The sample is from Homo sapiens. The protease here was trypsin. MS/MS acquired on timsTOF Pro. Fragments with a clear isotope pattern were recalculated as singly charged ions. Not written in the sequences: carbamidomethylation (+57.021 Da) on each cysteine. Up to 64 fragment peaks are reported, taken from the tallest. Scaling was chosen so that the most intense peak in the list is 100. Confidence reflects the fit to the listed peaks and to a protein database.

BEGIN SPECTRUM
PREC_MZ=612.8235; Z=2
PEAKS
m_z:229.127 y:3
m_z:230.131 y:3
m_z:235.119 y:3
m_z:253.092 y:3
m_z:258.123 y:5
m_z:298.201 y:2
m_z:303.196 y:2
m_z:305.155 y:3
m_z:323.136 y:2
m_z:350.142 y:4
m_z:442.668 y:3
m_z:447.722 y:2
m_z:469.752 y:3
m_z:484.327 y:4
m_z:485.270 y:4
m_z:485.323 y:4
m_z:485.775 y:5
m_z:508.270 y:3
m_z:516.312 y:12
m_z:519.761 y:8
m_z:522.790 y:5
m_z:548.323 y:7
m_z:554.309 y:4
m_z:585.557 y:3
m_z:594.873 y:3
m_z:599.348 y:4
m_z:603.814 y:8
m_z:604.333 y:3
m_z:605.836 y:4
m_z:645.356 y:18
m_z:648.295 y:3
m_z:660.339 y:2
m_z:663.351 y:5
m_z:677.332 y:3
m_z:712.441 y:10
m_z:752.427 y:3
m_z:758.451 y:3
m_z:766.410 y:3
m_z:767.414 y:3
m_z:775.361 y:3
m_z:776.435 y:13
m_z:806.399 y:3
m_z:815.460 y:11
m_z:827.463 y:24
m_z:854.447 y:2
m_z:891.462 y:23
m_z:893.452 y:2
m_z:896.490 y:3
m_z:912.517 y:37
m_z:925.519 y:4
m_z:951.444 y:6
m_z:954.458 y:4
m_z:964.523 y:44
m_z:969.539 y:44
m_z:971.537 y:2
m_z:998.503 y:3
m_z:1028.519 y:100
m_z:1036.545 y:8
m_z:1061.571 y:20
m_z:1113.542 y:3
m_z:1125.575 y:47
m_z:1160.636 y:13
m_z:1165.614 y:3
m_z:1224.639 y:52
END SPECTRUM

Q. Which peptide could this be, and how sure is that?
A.
- VPHDLDM(+15.99)LLR (very high, 99%)

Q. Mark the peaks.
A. 548.323 -> y4; 663.351 -> y5; 776.435 -> y6; 891.462 -> y7; 1028.519 -> y8; 1125.575 -> y9; 677.332 -> b6; 484.327 -> y4-CH4SO; 599.348 -> y5-CH4SO; 712.441 -> y6-CH4SO; 827.463 -> y7-CH4SO; 964.523 -> y8-CH4SO; 1061.571 -> y9-CH4SO; 603.814 -> p-H2O^2; 1224.639 -> p

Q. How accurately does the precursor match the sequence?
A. A theoretical m/z of 612.8239 puts the error at -0.6 ppm.

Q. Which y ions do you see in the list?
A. y4, y5, y6, y7, y8 and y9.